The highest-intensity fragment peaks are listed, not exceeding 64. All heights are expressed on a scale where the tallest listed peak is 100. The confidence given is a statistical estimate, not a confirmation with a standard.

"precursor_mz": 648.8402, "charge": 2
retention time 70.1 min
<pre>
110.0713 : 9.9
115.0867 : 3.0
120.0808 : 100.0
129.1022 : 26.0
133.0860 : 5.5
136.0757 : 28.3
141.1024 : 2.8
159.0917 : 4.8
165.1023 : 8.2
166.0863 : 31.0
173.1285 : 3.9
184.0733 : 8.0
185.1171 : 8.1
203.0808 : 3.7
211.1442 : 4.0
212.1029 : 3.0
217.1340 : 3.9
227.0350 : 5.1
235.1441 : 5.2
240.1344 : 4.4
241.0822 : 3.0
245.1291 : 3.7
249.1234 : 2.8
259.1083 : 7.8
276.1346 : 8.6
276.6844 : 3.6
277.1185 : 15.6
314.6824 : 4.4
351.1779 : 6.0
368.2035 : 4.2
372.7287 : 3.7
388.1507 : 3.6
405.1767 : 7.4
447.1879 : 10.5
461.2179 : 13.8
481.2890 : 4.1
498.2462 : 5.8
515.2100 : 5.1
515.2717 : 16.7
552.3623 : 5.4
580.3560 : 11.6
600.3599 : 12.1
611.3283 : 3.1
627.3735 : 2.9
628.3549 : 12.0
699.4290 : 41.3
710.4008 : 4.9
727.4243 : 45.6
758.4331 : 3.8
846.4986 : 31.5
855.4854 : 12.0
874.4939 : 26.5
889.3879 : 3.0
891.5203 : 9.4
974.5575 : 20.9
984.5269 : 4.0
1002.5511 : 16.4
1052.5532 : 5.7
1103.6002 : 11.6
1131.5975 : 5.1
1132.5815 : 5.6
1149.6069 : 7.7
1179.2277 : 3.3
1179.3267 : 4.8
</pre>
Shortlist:
#1 FPNRIVFQEF - almost certain
Elemental formula: C63H89N15O15; Theoretical neutral mass: 1295.6663 Da; Error: -0.3 ppm; Intensity explained: 66%; Bonds covered: 8 of 9; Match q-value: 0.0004; Stretches of unproven order: N3-R4
Peaks accounted for:
<pre>
110.0713 : 9.9 <n/a>
115.0867 : 3.0 <n/a>
120.0808 : 100.0 <imm. F>
129.1022 : 26.0 <n/a>
133.0860 : 5.5 <n/a>
136.0757 : 28.3 <n/a>
141.1024 : 2.8 <n/a>
159.0917 : 4.8 <n/a>
165.1023 : 8.2 <n/a>
166.0863 : 31.0 <y1>
173.1285 : 3.9 <n/a>
184.0733 : 8.0 <n/a>
185.1171 : 8.1 <n/a>
203.0808 : 3.7 <n/a>
211.1442 : 4.0 <n/a>
212.1029 : 3.0 <PN internal>
217.1340 : 3.9 <a2>
227.0350 : 5.1 <n/a>
235.1441 : 5.2 <n/a>
240.1344 : 4.4 <n/a>
241.0822 : 3.0 <n/a>
245.1291 : 3.7 <b2>
249.1234 : 2.8 <n/a>
259.1083 : 7.8 <n/a>
276.1346 : 8.6 <FQ internal>
276.6844 : 3.6 <n/a>
277.1185 : 15.6 <y2-H2O>
314.6824 : 4.4 <b5²⁺>
351.1779 : 6.0 <n/a>
368.2035 : 4.2 <PNR internal>
372.7287 : 3.7 <n/a>
388.1507 : 3.6 <n/a>
405.1767 : 7.4 <y3-H2O>
447.1879 : 10.5 <n/a>
461.2179 : 13.8 <n/a>
481.2890 : 4.1 <PNRI internal>
498.2462 : 5.8 <b4-NH3>
515.2100 : 5.1 <n/a>
515.2717 : 16.7 <b4>
552.3623 : 5.4 <n/a>
580.3560 : 11.6 <PNRIV internal>
600.3599 : 12.1 <a5>
611.3283 : 3.1 <b5-NH3>
627.3735 : 2.9 <n/a>
628.3549 : 12.0 <b5>
699.4290 : 41.3 <a6>
710.4008 : 4.9 <b6-NH3>
727.4243 : 45.6 <b6>
758.4331 : 3.8 <n/a>
846.4986 : 31.5 <a7>
855.4854 : 12.0 <n/a>
874.4939 : 26.5 <b7>
889.3879 : 3.0 <n/a>
891.5203 : 9.4 <n/a>
974.5575 : 20.9 <a8>
984.5269 : 4.0 <n/a>
1002.5511 : 16.4 <b8>
1052.5532 : 5.7 <y8>
1103.6002 : 11.6 <a9>
1131.5975 : 5.1 <b9>
1132.5815 : 5.6 <y9-NH3>
1149.6069 : 7.7 <y9>
1179.2277 : 3.3 <n/a>
1179.3267 : 4.8 <n/a>
</pre>

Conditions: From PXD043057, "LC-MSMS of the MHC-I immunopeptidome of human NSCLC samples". Sample from Homo sapiens. Protease: none. These spectra were measured on orbitrap.